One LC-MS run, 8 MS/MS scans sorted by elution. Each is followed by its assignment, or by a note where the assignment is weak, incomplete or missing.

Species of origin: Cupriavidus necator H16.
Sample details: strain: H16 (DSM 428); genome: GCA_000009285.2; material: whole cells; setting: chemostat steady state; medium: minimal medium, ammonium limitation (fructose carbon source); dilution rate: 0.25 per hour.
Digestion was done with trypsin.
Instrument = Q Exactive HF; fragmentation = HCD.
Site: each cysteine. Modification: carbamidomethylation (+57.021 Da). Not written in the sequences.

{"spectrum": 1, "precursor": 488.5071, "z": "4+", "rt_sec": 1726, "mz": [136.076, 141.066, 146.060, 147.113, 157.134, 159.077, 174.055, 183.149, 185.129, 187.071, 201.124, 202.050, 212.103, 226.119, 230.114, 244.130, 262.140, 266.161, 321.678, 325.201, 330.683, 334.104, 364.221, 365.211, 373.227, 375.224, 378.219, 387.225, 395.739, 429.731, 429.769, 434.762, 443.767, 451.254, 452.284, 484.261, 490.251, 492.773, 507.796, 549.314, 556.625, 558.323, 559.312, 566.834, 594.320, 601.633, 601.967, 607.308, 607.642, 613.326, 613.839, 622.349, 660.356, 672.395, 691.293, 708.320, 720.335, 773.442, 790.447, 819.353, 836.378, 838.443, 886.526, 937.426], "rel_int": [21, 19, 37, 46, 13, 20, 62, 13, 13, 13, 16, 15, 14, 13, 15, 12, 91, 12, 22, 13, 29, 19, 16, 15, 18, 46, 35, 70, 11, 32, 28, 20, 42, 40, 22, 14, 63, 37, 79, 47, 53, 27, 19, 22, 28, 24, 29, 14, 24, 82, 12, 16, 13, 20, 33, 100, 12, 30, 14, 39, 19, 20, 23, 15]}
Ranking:
#1 LPARPHTLQTQW(diox)DIDK: 90%
Formula: C86H135N25O27
Monoisotopic mass: 1949.9959 Da
Intensity explained: 54%
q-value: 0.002
Order not fixed by the main ion series: L1-H6
Peak annotations: 147.113 = y1, 183.149 = a2, 212.103 = int QT-H2O, 230.114 = int QT, 244.130 = y2-H2O, 262.140 = y2, 325.201 = int PAR, 334.104 = int W(diox)D, 375.224 = y3, 378.219 = b7-H2O^2, 387.225 = b7^2, 434.762 = b8-H2O^2, 443.767 = b8^2, 490.251 = y4, 507.796 = b9^2, 549.314 = b10-H2O^2, 558.323 = b10^2, 559.312 = int PARPH, 613.839 = b11-NH3^2, 622.349 = b11^2, 660.356 = int PARPHT, 672.395 = b6, 691.293 = y5-NH3, 708.320 = y5, 773.442 = b7, 819.353 = y6-NH3, 836.378 = y6, 886.526 = b8, 937.426 = y7

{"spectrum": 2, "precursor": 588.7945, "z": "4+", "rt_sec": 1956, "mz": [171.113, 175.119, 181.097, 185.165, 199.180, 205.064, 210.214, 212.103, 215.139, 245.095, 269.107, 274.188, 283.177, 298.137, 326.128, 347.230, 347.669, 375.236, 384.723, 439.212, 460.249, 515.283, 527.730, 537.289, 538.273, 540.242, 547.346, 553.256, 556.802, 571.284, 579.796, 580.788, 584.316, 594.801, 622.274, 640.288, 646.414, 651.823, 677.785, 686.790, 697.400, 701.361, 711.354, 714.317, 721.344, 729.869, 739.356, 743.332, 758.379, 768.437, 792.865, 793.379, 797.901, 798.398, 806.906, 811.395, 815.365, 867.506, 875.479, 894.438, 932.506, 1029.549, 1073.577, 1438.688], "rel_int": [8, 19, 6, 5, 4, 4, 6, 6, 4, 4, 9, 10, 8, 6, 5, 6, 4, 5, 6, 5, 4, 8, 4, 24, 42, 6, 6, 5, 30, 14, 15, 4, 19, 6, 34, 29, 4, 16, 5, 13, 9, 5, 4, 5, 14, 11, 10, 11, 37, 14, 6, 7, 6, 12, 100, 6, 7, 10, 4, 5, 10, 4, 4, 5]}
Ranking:
#1 RADLQLAVIEGDQQTSHDAER: 90%
Formula: C96H158N32O37
Monoisotopic mass: 2351.1466 Da
Intensity explained: 23%
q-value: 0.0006
Peptide ends: one end was not made by the enzyme
Order not fixed by the main ion series: R1-Q5, G11-Q14, S16-E20
Peak annotations: 175.119 = y1, 384.723 = b7^2, 527.730 = y9-NH3^2, 584.316 = b5, 622.274 = y11^2, 677.785 = y12-H2O^2, 686.790 = y12^2, 697.400 = b6, 714.317 = y6, 743.332 = y13^2, 768.437 = b7, 792.865 = y14^2, 815.365 = y7, 867.506 = b8

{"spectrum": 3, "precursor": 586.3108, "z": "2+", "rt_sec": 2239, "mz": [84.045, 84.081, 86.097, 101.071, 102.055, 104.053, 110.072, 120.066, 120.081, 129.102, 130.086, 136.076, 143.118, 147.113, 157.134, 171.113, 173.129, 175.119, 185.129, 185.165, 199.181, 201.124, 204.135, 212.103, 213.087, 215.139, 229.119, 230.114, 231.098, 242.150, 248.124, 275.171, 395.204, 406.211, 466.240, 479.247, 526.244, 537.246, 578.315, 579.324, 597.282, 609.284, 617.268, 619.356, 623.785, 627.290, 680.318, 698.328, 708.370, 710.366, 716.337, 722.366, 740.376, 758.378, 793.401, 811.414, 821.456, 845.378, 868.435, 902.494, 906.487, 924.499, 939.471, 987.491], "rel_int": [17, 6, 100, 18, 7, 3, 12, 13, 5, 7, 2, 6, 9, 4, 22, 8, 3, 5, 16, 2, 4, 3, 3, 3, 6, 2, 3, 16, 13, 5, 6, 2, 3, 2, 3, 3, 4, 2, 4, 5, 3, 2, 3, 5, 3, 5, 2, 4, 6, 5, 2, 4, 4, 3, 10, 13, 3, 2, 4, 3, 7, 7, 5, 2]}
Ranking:
#1 IAGSLHMTIQT: 98%
Formula: C50H86N14O16S
Monoisotopic mass: 1170.6067 Da
Intensity explained: 67%
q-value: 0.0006
Peptide ends: one end was not made by the enzyme
Order not fixed by the main ion series: I1-A2, S4-H6
Peak annotations: 84.045 = imm Q-NH3, 86.097 = imm L/I, 101.071 = imm Q, 102.055 = y1-H2O, 104.053 = imm M, 110.072 = imm H, 120.066 = y1, 157.134 = a2, 173.129 = int SL-CO, 185.129 = b2, 201.124 = int SL, 215.139 = int TI, 230.114 = y2-H2O, 231.098 = y2-NH3, 242.150 = b3, 248.124 = y2, 395.204 = int GSLH, 406.211 = b8^2, 579.324 = b6, 710.366 = b7, 793.401 = b8-H2O, 811.414 = b8, 906.487 = b9-H2O, 924.499 = b9, 987.491 = y9

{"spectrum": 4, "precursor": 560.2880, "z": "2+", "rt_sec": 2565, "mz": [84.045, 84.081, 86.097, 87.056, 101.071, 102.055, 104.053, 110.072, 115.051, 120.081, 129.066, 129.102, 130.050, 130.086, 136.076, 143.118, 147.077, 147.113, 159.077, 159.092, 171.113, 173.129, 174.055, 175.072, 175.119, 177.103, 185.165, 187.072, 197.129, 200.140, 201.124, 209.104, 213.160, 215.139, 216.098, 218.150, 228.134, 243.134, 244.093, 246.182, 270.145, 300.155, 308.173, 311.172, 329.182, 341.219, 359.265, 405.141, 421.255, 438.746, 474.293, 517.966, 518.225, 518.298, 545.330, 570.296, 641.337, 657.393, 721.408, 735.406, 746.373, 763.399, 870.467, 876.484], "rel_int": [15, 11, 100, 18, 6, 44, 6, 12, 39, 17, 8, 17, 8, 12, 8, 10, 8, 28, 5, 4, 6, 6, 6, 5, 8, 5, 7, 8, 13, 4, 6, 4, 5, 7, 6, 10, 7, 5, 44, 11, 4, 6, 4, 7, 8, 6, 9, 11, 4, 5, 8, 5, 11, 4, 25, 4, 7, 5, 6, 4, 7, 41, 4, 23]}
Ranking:
#1 GGEIW(diox)ADLVK: 90%
Formula: C50H78N12O17
Monoisotopic mass: 1118.5608 Da
Intensity explained: 69%
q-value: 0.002
Order not fixed by the main ion series: none
Peak annotations: 84.045 = imm E-H2O, 84.081 = imm K-NH3, 86.097 = imm L/I, 87.056 = a2, 102.055 = imm E, 115.051 = b2, 129.102 = y1-H2O, 130.086 = y1-NH3, 147.113 = y1, 159.077 = int GE-CO, 159.092 = imm W, 185.165 = int LV-CO, 187.072 = int GE, 213.160 = int LV, 215.139 = int EI-CO, 216.098 = a3, 243.134 = int EI, 244.093 = b3, 246.182 = y2, 300.155 = int GEI, 359.265 = y3, 405.141 = int W(diox)AD, 438.746 = y7^2, 474.293 = y4, 518.225 = int GEIW(diox), 545.330 = y5, 746.373 = y6-NH3, 763.399 = y6, 876.484 = y7

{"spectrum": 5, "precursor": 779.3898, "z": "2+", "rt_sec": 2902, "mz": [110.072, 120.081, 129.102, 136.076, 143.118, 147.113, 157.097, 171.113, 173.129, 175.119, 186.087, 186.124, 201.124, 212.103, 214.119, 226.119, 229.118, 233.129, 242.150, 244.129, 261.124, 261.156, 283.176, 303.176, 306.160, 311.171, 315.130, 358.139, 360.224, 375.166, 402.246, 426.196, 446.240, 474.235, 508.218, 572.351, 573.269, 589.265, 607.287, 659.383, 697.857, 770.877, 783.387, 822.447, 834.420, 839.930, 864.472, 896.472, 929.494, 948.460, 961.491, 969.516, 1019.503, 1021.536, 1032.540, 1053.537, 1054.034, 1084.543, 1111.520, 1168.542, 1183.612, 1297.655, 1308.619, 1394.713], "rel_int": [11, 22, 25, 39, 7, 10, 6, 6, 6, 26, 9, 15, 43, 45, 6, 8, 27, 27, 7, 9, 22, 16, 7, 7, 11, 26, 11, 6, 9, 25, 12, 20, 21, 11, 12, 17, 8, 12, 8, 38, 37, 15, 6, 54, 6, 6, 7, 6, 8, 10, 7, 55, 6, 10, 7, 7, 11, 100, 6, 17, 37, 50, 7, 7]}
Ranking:
#1 YPNVDFYSGIVQR: 99%
Formula: C72H104N18O21
Monoisotopic mass: 1556.7623 Da
Intensity explained: 68%
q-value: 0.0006
Peptide ends: one end was not made by the enzyme
Order not fixed by the main ion series: G9-I10
Peak annotations: 120.081 = imm F, 136.076 = imm Y, 143.118 = int GI-CO, 171.113 = int GI, 175.119 = y1, 186.124 = int NV-CO, 212.103 = int PN, 214.119 = int NV, 233.129 = a2, 261.124 = b2, 303.176 = y2, 311.171 = int PNV, 358.139 = b3-NH3, 375.166 = b3, 402.246 = y3, 426.196 = int PNVD, 446.240 = a4, 474.235 = b4, 572.351 = y5, 573.269 = int PNVDF, 589.265 = b5, 659.383 = y6, 697.857 = y12^2, 770.877 = precursor-NH3^2, 822.447 = y7, 969.516 = y8, 1084.543 = y9, 1183.612 = y10, 1297.655 = y11, 1394.713 = y12

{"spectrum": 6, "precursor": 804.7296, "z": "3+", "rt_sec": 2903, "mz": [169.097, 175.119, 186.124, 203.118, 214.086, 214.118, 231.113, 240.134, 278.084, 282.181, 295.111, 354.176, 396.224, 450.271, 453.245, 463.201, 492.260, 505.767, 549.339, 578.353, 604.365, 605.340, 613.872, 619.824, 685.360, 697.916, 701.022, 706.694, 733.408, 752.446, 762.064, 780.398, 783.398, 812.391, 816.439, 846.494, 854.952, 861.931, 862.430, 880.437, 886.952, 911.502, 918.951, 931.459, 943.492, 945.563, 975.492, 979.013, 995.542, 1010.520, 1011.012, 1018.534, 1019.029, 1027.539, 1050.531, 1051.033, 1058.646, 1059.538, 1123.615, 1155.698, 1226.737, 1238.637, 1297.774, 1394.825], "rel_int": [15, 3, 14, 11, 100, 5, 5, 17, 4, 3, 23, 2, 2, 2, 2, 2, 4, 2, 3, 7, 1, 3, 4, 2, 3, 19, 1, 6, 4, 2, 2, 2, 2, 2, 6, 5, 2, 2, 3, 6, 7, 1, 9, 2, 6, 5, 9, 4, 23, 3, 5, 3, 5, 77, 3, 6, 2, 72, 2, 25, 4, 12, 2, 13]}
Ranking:
#1 FM(ox)PALNVTREEIDQM(diox)IGMLR: 25%
#2 FM(ox)PALNVTREEIDQMIGM(diox)LR: 15%
The doubt is over which residue is modified.
Peak annotations for the leading candidate: 175.119 = y1, 231.113 = b2-CH4SO, 282.181 = int PAL, 295.111 = b2, 396.224 = int PALN, 463.201 = b4, 706.694 = y18^3, 783.398 = precursor-CH4SO^3, 812.391 = y13^2, 861.931 = y14^2, 862.430 = y14^2+i, 880.437 = y7, 918.951 = y15^2, 975.492 = y16^2, 1011.012 = y17^2, 1050.531 = y18-H2O^2, 1051.033 = y18-NH3^2, 1059.538 = y18^2

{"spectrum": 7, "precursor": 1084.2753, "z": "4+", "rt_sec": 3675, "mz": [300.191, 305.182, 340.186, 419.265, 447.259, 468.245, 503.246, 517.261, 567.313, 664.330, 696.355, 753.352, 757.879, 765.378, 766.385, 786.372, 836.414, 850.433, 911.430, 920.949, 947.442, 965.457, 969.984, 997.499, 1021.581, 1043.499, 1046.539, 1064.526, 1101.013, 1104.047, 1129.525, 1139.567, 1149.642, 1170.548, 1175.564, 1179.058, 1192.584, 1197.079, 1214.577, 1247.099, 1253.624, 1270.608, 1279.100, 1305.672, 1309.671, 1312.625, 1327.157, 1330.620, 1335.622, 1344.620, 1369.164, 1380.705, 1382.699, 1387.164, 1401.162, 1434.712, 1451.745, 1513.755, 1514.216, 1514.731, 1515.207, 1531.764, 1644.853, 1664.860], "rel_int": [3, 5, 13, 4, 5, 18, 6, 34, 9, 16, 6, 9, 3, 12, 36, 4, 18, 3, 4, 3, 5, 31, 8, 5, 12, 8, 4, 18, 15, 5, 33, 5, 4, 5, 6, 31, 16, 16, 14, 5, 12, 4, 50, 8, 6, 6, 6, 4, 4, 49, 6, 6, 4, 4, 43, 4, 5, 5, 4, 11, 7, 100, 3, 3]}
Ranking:
#1 TVAELMHEGTTVLGREDVM(ox)DGVAEMIPEIQVEATFPDGTK isolated at M+2: 99%
Formula: C185H299N47O66S3
Monoisotopic mass: 4331.0647 Da
Intensity explained: 82%
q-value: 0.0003
Order not fixed by the main ion series: T1-E8, G9-T11, V12-L13, G14-D17, P36-D37, G38-K40
Peak annotations: 305.182 = y3, 340.186 = int IPE, 468.245 = int PEIQ, 517.261 = y5, 567.313 = int PEIQV, 664.330 = y6, 696.355 = int PEIQVE, 753.352 = b21^3, 757.879 = y14-NH3^2, 765.378 = y7, 766.385 = y14^2, 786.372 = b22^3, 836.414 = y8, 911.430 = b8, 947.442 = y9-H2O, 965.457 = y9, 969.984 = b18^2, 1043.499 = b19^2, 1064.526 = y10, 1101.013 = b20^2, 1129.525 = b21^2, 1170.548 = b11, 1175.564 = y11-NH3, 1179.058 = b22^2, 1192.584 = y11, 1214.577 = b23^2, 1247.099 = y23^2, 1279.100 = b24^2, 1305.672 = y12, 1335.622 = b25-H2O^2, 1344.620 = b25^2, 1382.699 = b13, 1401.162 = b26^2, 1434.712 = y13, 1513.755 = y14-H2O, 1514.216 = b28^2, 1514.731 = y14-NH3, 1531.764 = y14, 1644.853 = y15

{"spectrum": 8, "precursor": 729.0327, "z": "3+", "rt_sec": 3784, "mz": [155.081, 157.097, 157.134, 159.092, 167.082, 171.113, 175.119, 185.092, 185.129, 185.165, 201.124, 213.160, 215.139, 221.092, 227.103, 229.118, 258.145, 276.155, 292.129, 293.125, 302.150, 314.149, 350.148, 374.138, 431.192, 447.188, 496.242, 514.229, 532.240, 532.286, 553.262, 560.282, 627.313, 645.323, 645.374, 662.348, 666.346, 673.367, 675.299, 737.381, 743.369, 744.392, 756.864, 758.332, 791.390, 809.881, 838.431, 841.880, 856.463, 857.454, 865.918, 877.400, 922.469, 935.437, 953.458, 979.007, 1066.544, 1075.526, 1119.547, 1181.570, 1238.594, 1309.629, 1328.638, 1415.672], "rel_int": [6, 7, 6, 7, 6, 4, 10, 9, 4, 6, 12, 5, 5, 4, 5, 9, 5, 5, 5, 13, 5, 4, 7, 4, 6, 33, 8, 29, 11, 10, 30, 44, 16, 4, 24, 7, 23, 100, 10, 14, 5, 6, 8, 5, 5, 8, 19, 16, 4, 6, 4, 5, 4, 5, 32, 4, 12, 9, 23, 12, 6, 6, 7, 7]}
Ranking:
#1 (+26)-HEGPLLPSFDLDTALGGYEK: 85%
Monoisotopic mass: 2184.0739 Da
Intensity explained: 70%
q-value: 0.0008
Order not fixed by the main ion series: H1-E2, P4-L5, G17-Y18, E19-K20
Peak annotations: 155.081 = int GP, 157.097 = int PS-CO, 157.134 = int AL-CO, 167.082 = int PS-H2O, 171.113 = int LG, 185.092 = int PS, 185.129 = int AL, 201.124 = int DL-CO, 221.092 = int GY, 229.118 = int DL, 258.145 = y2-H2O, 276.155 = y2, 293.125 = b2, 350.148 = b3, 447.188 = int PSFD, 496.242 = y4, 532.286 = a5, 553.262 = y5, 560.282 = b5, 645.374 = a6, 666.346 = y6, 673.367 = b6, 675.299 = int PSFDLD, 737.381 = y7, 756.864 = y14^2, 838.431 = y8, 857.454 = b8, 953.458 = y9, 1066.544 = y10, 1119.547 = b10, 1181.570 = y11, 1328.638 = y12, 1415.672 = y13